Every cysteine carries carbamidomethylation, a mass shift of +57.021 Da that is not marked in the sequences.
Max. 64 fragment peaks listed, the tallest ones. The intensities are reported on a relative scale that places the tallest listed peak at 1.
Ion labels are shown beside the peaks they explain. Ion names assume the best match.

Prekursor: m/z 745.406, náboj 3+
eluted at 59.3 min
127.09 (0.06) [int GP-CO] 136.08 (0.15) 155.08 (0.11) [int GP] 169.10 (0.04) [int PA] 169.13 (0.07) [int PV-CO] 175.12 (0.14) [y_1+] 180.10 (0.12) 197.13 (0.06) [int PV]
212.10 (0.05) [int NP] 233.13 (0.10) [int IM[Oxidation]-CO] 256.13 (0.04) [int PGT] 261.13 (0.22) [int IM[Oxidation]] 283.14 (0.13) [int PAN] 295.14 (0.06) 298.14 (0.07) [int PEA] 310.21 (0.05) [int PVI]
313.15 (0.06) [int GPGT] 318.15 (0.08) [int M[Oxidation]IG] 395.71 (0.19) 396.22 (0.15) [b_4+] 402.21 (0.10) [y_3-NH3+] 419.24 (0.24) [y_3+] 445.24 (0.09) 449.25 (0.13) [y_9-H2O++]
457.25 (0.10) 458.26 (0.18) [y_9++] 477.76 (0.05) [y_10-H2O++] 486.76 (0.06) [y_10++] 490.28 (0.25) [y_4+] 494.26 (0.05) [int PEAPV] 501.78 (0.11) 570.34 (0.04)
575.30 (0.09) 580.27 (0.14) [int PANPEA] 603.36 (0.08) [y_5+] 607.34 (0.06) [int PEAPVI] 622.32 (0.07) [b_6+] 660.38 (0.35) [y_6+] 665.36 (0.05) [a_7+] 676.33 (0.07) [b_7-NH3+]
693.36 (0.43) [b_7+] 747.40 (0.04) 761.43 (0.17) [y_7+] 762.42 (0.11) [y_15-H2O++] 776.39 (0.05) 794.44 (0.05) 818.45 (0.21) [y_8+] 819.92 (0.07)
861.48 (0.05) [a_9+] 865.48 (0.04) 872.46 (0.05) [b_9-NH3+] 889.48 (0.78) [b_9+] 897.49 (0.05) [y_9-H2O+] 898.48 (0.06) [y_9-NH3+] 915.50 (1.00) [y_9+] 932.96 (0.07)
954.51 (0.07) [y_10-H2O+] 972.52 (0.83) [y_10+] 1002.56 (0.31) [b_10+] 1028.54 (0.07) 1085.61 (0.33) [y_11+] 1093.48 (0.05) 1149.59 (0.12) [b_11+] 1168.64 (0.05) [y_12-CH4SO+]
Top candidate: LPANPEAPVIM[Oxidation]IGPGTGIAPFR
Estimated probability: 99%
Chemical formula: C102H164N26O28S | Backbone bonds with an ion: 15 of 21

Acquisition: Digestion protease: trypsin. Acquisition details: instrument Q Exactive, fragmentation HCD.